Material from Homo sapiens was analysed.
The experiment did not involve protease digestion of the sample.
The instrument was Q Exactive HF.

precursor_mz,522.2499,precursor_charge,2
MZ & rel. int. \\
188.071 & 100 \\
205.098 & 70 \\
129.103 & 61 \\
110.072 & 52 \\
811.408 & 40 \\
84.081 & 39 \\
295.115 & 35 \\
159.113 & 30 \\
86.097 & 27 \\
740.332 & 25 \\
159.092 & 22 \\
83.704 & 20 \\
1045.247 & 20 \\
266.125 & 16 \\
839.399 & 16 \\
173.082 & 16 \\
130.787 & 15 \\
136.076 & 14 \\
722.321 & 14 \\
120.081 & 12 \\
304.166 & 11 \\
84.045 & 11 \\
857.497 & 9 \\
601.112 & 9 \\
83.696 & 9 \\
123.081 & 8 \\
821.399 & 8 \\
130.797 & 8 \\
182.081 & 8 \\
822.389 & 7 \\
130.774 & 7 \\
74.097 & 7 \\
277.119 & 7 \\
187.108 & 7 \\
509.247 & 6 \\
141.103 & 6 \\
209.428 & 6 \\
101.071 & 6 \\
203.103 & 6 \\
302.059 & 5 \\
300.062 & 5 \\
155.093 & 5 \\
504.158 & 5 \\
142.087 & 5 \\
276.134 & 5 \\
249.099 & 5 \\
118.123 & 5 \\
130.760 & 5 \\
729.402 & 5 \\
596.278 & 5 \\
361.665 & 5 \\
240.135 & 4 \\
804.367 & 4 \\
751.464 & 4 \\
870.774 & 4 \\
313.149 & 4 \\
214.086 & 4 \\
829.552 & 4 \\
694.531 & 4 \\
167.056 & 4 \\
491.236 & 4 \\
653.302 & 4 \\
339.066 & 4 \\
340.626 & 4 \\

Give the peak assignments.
[(84.045, "imm Q-NH3"), (84.081, "imm K-NH3"), (101.071, "imm Q"), (110.072, "imm H"), (159.092, "imm W"), (205.098, "y(1)+"), (249.099, "b(2)-NH3+"), (266.125, "b(2)+"), (304.166, "y(2)+"), (361.665, "b(7)-H2O++"), (491.236, "b(4)-H2O+"), (509.247, "b(4)+"), (596.278, "b(5)+"), (653.302, "b(6)+"), (722.321, "b(7)-H2O+"), (740.332, "b(7)+"), (811.408, "a(8)+"), (821.399, "b(8)-H2O+"), (839.399, "b(8)+")]

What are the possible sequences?
HQKDSGSVW
Reliability: confident, 99%
Other contenders: none

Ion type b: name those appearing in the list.
b2, b4, b5, b6, b7 and b8.